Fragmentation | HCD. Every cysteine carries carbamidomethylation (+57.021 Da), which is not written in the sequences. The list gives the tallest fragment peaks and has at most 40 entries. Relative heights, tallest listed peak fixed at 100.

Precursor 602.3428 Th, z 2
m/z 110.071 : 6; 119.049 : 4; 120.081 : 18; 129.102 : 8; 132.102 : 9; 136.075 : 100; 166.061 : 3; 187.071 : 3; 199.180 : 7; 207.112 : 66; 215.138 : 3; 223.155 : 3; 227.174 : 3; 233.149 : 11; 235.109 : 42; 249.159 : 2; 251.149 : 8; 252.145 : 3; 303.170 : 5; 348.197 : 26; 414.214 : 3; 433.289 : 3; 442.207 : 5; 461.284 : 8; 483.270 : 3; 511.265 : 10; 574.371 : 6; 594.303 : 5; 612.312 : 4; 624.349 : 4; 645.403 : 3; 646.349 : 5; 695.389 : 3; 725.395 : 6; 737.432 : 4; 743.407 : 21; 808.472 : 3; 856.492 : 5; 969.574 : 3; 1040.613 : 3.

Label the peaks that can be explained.
ion	m/z
Imm-Y	136.08
a2	207.11
b2	235.11
y6	743.41
y2	233.15
internal PHLY	511.27
y1	132.10
internal HL	251.15
internal LLPH	461.28
internal LL-CO	199.18
Imm-H	110.07
y6-H2O	725.40
y7	856.49
y5	646.35
internal PHLYT	612.31
internal HLY	414.21
y8	969.57
b7	808.47
internal LL	227.17
y2-H2O	215.14
internal HL-CO	223.16
y9	1040.61
b6	695.39

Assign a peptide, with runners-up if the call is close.
YALLPHLYTL
Assignment confidence: 99%
Also possible: n/a